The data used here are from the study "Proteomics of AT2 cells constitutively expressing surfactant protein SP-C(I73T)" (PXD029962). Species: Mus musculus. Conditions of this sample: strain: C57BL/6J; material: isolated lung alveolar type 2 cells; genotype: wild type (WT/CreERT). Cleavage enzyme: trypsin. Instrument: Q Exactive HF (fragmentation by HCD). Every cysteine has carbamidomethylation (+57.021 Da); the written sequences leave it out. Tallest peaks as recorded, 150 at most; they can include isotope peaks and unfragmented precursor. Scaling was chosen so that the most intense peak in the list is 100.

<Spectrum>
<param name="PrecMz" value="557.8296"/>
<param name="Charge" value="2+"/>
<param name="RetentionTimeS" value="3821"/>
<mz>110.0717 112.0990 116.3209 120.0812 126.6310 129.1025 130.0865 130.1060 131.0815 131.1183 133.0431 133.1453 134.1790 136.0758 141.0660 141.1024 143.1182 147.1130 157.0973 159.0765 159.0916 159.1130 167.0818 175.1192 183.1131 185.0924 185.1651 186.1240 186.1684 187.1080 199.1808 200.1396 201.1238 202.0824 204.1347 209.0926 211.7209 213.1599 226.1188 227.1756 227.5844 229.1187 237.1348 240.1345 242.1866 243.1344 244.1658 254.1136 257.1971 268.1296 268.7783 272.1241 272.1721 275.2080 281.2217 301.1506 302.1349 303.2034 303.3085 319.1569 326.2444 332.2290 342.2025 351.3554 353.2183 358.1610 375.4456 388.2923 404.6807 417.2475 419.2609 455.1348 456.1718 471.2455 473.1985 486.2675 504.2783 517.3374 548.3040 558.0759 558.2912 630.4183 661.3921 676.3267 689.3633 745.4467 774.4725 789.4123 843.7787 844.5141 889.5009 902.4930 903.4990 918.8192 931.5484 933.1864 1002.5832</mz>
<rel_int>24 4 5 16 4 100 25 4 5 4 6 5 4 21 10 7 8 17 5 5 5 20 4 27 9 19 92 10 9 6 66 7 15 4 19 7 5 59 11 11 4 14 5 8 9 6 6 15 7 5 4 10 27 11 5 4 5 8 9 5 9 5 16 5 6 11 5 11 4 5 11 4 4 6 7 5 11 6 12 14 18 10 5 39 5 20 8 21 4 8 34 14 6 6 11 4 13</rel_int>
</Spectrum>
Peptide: VILIGDSNVGK (95%)
Modified residues: none
Molecular formula: C49H87N13O16
Calculated mass: 1113.6394 Da
Explained intensity: 38%
Bond coverage: 8 of 10
Protein match: Ras-related protein Rab-19 (Rab19, P35294)
Position in protein: 20-30
Taxon: Mus musculus
Precursor neutral mass: 1113.645 Da
Order not fixed by the main ion series: V1-I2, G5-D6
Annotated peaks:
| m/z | ion |
|---|---|
| 129.1025 | y1-H2O |
| 130.0865 | y1-NH3 |
| 130.1060 | y1-H2O isotope |
| 147.1130 | y1 |
| 185.1651 | a2 |
| 186.1240 | y2-H2O |
| 186.1684 | a2 isotope |
| 187.1080 | y2-NH3 |
| 204.1347 | y2 |
| 213.1599 | b2 |
| 301.1506 | y6-H2O++ |
| 303.2034 | y3 |
| 326.2444 | b3 |
| 417.2475 | y4 |
| 486.2675 | y5-H2O |
| 504.2783 | y5 |
| 676.3267 | y7 |
| 789.4123 | y8 |
| 902.4930 | y9 |
| 903.4990 | y9 isotope |